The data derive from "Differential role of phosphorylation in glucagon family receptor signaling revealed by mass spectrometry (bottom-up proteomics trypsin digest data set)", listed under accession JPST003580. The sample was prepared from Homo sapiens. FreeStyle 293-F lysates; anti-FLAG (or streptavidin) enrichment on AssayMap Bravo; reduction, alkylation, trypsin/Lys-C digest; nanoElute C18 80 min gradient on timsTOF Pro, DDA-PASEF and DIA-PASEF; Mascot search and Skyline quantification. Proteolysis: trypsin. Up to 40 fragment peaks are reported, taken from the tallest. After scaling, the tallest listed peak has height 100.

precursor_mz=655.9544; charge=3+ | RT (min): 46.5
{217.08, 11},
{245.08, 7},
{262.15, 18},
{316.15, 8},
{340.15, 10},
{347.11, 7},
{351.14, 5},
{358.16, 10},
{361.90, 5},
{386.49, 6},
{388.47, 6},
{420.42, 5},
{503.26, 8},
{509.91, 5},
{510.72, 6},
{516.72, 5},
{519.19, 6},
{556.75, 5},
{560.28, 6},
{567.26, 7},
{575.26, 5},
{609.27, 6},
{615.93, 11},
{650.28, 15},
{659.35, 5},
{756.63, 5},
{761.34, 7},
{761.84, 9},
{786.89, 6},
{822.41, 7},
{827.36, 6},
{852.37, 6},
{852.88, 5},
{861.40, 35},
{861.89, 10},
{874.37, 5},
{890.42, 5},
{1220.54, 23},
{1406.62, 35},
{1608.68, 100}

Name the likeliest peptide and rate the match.
DELSDWSLAGEDDRDSR
P(correct): 99%

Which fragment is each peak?
y2 +SR 262.15 | y9^2 510.72 | y10^2 +L 567.26 | y11 +S 1220.54 | y12 +W 1406.62 | y13^2 +D 761.34 | y14 +S 1608.68 | y15^2 +L 861.40 | b2 +DE 245.08 | b3 +L 358.16 | y5-NH3^2 316.15 | y7-H2O 874.37 | y15-H2O^2 852.37 | y15-NH3^2 852.88 | b3-H2O 340.15 | a2 217.08 | prec-NH3^3 650.28 | y13^2 isotope 761.84

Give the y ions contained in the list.
y2, y9, y10, y11, y12, y13, y14 and y15.

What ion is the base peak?
m/z 1608.68 is identified as y14, representing the last 14 residues (SDWSLAGEDDRDSR), charge 1+.